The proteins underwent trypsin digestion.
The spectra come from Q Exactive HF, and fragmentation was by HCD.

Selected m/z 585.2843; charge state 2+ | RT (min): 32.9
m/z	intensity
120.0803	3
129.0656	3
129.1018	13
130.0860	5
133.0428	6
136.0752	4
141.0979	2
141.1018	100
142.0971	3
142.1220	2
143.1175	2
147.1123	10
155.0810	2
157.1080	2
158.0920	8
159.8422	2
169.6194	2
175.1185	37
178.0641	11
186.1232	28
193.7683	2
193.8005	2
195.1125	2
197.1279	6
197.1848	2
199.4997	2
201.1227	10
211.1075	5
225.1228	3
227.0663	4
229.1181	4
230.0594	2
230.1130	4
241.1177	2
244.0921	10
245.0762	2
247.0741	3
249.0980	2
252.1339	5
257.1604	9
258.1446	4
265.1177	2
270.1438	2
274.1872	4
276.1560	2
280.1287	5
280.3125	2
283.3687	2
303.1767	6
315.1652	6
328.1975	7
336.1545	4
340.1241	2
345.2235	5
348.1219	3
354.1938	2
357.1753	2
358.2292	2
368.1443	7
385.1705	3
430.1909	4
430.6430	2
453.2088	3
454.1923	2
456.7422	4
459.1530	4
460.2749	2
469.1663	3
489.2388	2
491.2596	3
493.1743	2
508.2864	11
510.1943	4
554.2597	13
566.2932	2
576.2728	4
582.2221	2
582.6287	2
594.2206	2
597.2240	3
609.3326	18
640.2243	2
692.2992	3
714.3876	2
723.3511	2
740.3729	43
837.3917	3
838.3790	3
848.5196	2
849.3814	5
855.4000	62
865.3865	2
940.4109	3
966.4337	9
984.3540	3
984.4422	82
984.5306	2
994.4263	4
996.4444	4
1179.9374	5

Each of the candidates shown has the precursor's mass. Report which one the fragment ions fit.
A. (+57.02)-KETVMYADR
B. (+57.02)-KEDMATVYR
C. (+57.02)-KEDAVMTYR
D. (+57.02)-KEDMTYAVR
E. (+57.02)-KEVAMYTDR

(+57.02)-KEDMTYAVR, option D.

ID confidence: 85%
Assigned peaks: Y immonium at 136.0752, y1-H2O at 157.1080, y1-NH3 at 158.0920, y1 at 175.1185, b1 at 186.1232, int ED-H2O at 227.0663, int ED at 245.0762, int DM at 247.0741, y2-NH3 at 257.1604, int TY at 265.1177, y2 at 274.1872, b2 at 315.1652, y3-NH3 at 328.1975, int TYA at 336.1545, y3 at 345.2235, int DMT at 348.1219, b3 at 430.1909, y4-NH3 at 491.2596, y4 at 508.2864, parent-H2O²⁺ at 576.2728, y5 at 609.3326, y6-NH3 at 723.3511, y6 at 740.3729, y7-H2O at 837.3917, y7-NH3 at 838.3790, y7 at 855.4000, y8-H2O at 966.4337, y8 at 984.4422